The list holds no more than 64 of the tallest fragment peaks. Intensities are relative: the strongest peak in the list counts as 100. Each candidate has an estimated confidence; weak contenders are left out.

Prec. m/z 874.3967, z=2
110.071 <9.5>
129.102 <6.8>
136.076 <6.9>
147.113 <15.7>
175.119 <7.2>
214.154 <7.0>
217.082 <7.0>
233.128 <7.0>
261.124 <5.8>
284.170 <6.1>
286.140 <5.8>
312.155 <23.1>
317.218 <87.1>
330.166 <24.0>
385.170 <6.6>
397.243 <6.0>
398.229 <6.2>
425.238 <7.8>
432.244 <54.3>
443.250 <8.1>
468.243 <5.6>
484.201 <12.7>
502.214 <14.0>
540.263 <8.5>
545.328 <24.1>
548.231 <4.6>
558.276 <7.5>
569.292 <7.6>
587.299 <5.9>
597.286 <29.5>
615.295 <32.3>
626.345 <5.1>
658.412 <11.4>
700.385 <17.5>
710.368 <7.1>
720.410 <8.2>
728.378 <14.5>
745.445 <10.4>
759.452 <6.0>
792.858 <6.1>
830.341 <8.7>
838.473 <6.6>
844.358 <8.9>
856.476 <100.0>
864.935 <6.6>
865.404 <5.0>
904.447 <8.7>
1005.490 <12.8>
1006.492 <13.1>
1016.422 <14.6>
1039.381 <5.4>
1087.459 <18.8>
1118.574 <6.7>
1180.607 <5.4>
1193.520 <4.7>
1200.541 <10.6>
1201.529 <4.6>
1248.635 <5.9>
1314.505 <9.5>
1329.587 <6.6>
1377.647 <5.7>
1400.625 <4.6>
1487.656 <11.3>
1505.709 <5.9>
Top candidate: YPSAELAWC(cam)QEEHK, probability 90%
Modifications: carbamidomethylation on C9
Calculated mass: 1746.7672 Da
Mass error: +6.7 ppm
Bonds covered: 10 of 13
Residues whose order the peaks leave open: C9-E12
Peak assignments:
m/z 110.07: immonium H
m/z 129.10: y_1-H2O
m/z 136.08: immonium Y
m/z 147.11: y_1
m/z 233.13: a_2
m/z 261.12: b_2
m/z 284.17: y_2
m/z 548.23: b_5
m/z 792.86: y_13^2+
m/z 830.34: y_6
m/z 1016.42: y_7
m/z 1087.46: y_8
m/z 1200.54: y_9
m/z 1329.59: y_10
m/z 1400.63: y_11
m/z 1487.66: y_12

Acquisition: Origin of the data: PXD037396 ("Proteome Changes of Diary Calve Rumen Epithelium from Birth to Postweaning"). Sample origin: Bos taurus. Conditions of this sample: strain: Holstein; material: rumen epithelium. Proteolysis: trypsin. Acquisition: HCD on Q Exactive HF.